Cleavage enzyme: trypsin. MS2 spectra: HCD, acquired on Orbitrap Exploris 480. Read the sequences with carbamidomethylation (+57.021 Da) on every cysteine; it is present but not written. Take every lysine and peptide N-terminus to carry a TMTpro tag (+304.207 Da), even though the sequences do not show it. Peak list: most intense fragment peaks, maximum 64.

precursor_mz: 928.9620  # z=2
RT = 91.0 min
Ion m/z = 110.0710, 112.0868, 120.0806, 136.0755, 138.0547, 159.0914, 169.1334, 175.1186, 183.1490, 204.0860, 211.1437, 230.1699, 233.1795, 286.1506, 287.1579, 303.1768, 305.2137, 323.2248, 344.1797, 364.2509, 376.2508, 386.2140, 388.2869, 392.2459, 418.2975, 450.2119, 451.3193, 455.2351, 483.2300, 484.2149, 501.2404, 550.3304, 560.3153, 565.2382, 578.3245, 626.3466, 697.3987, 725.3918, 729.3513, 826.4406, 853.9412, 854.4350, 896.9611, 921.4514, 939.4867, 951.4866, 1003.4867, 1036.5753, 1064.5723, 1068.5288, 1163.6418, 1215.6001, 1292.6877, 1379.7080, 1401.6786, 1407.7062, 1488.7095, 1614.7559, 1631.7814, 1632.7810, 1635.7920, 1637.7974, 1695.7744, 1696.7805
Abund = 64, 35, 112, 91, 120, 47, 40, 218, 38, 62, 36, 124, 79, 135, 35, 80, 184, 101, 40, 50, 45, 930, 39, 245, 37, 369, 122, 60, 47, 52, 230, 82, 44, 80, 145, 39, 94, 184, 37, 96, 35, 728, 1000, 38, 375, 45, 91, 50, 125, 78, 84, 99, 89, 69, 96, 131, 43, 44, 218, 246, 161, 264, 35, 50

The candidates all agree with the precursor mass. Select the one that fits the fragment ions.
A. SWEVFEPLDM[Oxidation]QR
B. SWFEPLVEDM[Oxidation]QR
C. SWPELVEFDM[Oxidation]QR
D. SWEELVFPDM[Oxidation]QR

Candidate B: SWFEPLVEDM[Oxidation]QR. Count the b and y ions that match: 8 for A, 14 for B, 8 for C and 8 for D.

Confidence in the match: secure, 99%
Fragment annotation:
mz,ion
112.0868,immonium R-17
120.0806,immonium F
159.0914,immonium W
175.1186,y1
286.1506,y2-17
303.1768,y2
305.2137,cleaved tag
364.2509,a1
386.2140,y3-64
392.2459,b1
450.2119,y3
501.2404,y4-64
550.3304,a2
560.3153,b2-18
565.2382,y4
578.3245,b2
697.3987,a3
725.3918,b3
729.3513,y6-64
826.4406,a4
854.4350,b4
896.9611,p-64^2
939.4867,y8-64
951.4866,b5
1003.4867,y8
1036.5753,a6
1064.5723,b6
1068.5288,y9-64
1163.6418,b7
1215.6001,y10-64
1292.6877,b8
1379.7080,a9
1401.6786,y11-64
1407.7062,b9